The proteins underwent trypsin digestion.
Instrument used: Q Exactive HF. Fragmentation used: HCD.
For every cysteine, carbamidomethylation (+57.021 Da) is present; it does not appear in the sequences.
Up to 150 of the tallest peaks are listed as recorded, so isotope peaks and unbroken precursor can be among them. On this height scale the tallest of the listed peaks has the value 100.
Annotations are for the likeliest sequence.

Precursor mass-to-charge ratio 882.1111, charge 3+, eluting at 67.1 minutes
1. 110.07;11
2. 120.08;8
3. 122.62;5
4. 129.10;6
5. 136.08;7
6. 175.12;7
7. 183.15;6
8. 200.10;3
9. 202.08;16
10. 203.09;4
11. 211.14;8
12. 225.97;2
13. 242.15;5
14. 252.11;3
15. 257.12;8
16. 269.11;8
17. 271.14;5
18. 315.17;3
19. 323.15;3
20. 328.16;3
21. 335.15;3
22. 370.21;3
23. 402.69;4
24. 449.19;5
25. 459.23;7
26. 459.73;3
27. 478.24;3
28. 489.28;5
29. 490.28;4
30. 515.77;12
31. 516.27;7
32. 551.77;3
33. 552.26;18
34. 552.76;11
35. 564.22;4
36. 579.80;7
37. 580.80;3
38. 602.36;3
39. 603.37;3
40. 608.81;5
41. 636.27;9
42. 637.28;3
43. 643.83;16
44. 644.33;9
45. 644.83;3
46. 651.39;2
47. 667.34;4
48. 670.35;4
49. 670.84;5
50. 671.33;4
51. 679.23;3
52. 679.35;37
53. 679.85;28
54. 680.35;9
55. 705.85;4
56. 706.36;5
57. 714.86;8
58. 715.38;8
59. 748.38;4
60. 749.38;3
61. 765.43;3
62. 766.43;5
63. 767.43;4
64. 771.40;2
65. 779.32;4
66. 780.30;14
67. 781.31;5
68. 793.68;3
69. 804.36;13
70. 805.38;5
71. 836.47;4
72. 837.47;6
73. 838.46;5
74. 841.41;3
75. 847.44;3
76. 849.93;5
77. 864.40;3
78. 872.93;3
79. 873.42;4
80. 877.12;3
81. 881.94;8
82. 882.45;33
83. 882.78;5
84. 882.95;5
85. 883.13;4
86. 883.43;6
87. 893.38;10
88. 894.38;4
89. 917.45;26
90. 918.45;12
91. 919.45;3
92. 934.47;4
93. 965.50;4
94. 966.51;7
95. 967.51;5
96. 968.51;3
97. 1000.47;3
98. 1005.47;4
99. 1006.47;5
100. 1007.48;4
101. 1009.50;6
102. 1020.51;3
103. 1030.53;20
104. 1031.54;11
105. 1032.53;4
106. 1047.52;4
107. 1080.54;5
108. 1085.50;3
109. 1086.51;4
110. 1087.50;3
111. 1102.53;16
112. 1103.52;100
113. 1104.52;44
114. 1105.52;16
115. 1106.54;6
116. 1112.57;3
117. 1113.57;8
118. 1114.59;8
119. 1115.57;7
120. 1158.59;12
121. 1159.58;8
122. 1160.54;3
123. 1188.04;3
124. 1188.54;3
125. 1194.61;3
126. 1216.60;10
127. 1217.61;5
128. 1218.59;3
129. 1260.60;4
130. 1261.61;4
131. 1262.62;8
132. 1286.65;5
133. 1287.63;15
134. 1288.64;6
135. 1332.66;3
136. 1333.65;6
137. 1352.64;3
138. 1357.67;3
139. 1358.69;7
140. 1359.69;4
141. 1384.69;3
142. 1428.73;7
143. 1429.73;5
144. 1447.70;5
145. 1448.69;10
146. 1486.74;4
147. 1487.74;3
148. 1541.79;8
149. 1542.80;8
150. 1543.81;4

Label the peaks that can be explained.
[(175.12, "y(1) +R"), (335.15, "y(2) +C"), (449.19, "y(3) +N"), (564.22, "y(4) +D"), (780.30, "y(6) +TN[Deamidated]"), (893.38, "y(7) +L"), (1006.47, "y(8) +L"), (1103.52, "y(9) +P"), (552.26, "y(9)^2"), (1216.60, "y(10) +L"), (608.81, "y(10)^2"), (1287.63, "y(11) +A"), (1358.69, "y(12) +A"), (1486.74, "y(13) +Q"), (252.11, "b(2) +HN"), (323.15, "b(3) +A"), (636.27, "b(6) +PDT"), (804.36, "b(8) +PA"), (402.69, "b(8)^2"), (917.45, "b(9) +L"), (459.23, "b(9)^2"), (1030.53, "b(10) +L"), (515.77, "b(10)^2"), (1158.59, "b(11) +Q"), (579.80, "b(11)^2"), (1286.65, "b(12) +Q"), (643.83, "b(12)^2"), (679.35, "b(13)^2 +A"), (1428.73, "b(14) +A"), (714.86, "b(14)^2"), (1541.79, "b(15) +L"), (771.40, "b(15)^2"), (1085.50, "y(9)-18"), (1086.51, "y(9)-17"), (670.35, "b(13)-18^2"), (670.84, "b(13)-17^2"), (705.85, "b(14)-18^2"), (706.36, "b(14)-17^2"), (183.15, "LP-28 internal"), (200.10, "QA internal"), (211.14, "LP internal"), (242.15, "LQ internal"), (257.12, "QQ internal"), (271.14, "QAA internal"), (328.16, "QQA internal"), (370.21, "LQQ internal"), (651.39, "PALLQQ internal"), (110.07, "immonium H"), (459.73, "b(9)^2 iso1"), (516.27, "b(10)^2 iso1"), (552.76, "y(9)^2 iso1"), (637.28, "b(6) iso1"), (644.33, "b(12)^2 iso1"), (644.83, "b(12)^2 iso2"), (679.85, "b(13)^2 iso1"), (680.35, "b(13)^2 iso2"), (894.38, "y(7) iso1"), (918.45, "b(9) iso1"), (919.45, "b(9) iso2"), (1007.48, "y(8) iso1"), (1031.54, "b(10) iso1"), (1032.53, "b(10) iso2"), (1087.50, "y(9)-17 iso1"), (1104.52, "y(9) iso1"), (1105.52, "y(9) iso2"), (1159.58, "b(11) iso1"), (1217.61, "y(10) iso1"), (1288.64, "y(11) iso1"), (1359.69, "y(12) iso1"), (1429.73, "b(14) iso1"), (1487.74, "y(13) iso1"), (1542.80, "b(15) iso1"), (1543.81, "b(15) iso2")]

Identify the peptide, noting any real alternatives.
HNAPDTPALLQQAALPLLTN[Deamidated]DNCR
ID confidence: 0.95

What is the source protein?
chymotrypsin (A0A8D2ZTJ8), residues 1531 to 1554; it is shared, with other genes numbering 1.

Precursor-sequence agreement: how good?
The theoretical m/z is 882.1098, which gives an error of +1.5 ppm.

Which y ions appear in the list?
y1, y2, y3, y4, y6, y7, y8, y9, y10, y11, y12 and y13.

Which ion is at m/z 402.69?
Ion b(8)^2 is the peak at m/z 402.69: the first 8 residues (HNAPDTPA), charge 2+.